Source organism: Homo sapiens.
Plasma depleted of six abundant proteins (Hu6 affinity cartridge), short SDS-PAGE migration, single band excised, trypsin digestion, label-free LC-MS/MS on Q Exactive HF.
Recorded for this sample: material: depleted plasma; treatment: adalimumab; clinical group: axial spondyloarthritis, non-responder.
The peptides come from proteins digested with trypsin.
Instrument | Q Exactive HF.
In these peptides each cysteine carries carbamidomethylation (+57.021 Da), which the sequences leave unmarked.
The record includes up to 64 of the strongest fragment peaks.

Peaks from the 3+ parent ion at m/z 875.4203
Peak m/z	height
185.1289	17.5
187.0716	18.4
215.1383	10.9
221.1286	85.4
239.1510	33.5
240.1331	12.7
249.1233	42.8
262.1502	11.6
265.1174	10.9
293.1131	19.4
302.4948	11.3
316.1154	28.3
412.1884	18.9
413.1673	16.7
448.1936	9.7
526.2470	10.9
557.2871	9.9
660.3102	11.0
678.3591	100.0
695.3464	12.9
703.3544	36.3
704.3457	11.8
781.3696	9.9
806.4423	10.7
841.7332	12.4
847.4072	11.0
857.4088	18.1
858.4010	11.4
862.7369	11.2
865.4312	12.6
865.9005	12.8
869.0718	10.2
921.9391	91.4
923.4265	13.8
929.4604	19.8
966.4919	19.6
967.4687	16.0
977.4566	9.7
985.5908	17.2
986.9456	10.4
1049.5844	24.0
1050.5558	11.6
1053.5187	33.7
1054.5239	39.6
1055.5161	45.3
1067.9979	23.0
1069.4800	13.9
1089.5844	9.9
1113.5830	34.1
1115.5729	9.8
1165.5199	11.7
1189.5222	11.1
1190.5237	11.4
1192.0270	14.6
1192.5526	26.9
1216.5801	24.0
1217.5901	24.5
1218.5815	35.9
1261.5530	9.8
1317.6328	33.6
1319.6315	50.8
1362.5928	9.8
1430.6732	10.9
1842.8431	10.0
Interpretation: LKTFYEPGEEITYSCKPGYVSR - 90%
Modified residues: only the fixed ones | Formula: C119H178N28O37S | Mass error: -9.1 ppm | Backbone bonds with an ion: 10 of 21
Peak identities: {"678.3591": "y6", "921.9391": "y16++", "1054.5239": "y9 13C", "1053.5187": "y9", "1317.6328": "y11", "316.1154": "internal-GEE", "1217.5901": "y10 13C", "1216.5801": "y10", "1067.9979": "y18++", "966.4919": "y8", "412.1884": "internal-TFY", "413.1673": "internal-EPGE", "1192.0270": "y20++", "262.1502": "y2", "806.4423": "y7", "1842.8431": "y16", "977.4566": "y17-H2O++"}